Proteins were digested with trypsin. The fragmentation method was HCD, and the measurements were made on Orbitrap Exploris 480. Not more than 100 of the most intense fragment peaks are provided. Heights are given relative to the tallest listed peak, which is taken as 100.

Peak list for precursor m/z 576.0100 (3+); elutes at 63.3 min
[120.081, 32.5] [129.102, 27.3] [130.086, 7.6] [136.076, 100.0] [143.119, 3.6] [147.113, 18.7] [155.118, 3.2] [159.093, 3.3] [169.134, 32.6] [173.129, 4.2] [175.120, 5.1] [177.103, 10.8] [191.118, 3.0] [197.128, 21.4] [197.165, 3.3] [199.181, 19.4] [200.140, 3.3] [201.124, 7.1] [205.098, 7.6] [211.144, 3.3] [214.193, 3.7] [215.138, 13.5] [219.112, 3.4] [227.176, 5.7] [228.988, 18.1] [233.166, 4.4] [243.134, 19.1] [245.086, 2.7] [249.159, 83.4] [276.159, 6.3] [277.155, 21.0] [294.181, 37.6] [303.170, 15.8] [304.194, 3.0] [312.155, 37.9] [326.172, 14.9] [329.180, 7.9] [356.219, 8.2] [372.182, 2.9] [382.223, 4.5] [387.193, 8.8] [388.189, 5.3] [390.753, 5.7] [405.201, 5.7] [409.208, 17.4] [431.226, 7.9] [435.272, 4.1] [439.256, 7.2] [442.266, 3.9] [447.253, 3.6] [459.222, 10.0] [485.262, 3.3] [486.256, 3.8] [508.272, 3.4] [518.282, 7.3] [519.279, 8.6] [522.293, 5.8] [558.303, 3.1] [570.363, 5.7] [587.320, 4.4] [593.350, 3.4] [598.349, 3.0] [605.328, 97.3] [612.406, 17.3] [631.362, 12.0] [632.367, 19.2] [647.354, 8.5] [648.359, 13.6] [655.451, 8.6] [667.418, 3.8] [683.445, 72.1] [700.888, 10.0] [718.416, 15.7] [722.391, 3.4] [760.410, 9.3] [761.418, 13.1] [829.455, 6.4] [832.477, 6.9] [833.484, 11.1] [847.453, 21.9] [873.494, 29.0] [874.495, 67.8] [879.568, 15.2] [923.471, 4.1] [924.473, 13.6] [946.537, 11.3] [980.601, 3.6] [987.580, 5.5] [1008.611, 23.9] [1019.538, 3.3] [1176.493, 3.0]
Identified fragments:
605.33	y5
683.45	b7
312.16	PVD internal
294.18	y2
169.13	b3-H2O 2+
120.08	immonium F
129.10	y1-H2O
1008.61	b10
847.45	y7
277.16	y2-NH3
147.11	y1
409.21	y3
612.41	b6
303.17	y5 2+
718.42	y6
879.57	b9
326.17	PVE internal
946.54	y8
459.22	PVDF internal
655.45	a7
329.18	LSGA internal
130.09	y1-NH3
439.26	PVEI internal
829.46	y7-H2O
522.29	y9 2+
390.75	b8 2+
587.32	y5-H2O
214.19	a2
508.27	y4
Potential peptides: {"KLLLSGAPVEIPVDFK": "99%"}
Chemical formula: C82H136N18O22 | Monoisotopic mass: 1725.0077 Da | Matched intensity: 46% | Backbone bonds with an ion: 10 of 15 | Precursor neutral mass: 1725.008 Da